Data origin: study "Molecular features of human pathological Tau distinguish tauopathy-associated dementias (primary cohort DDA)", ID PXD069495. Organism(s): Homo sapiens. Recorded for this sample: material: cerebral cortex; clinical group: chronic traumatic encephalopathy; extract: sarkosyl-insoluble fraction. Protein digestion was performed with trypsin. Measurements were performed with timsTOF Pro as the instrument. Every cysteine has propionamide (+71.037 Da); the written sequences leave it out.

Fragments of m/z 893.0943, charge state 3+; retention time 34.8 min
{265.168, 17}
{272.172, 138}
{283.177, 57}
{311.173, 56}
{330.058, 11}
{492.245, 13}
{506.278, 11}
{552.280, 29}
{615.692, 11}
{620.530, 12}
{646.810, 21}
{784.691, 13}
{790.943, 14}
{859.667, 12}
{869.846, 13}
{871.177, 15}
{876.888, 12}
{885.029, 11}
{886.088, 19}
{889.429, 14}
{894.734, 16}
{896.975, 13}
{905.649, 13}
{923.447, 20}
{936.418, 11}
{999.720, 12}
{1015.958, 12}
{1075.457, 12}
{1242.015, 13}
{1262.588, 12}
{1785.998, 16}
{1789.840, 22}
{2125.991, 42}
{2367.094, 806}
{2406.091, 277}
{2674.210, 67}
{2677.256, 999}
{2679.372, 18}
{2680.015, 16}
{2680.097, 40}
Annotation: y(2) = 272.172 | a(4) = 283.177 | b(4) = 311.173 | b(7) = 552.280 | y(13)^2 = 646.810 | y(9) = 923.447 | y(21) = 2125.991 | y(24) = 2367.094 | b(26) = 2406.091 | prec = 2677.256
Possible identities:
* GPGVPGSPGQPETSHPSQGPAEAPADPR 60%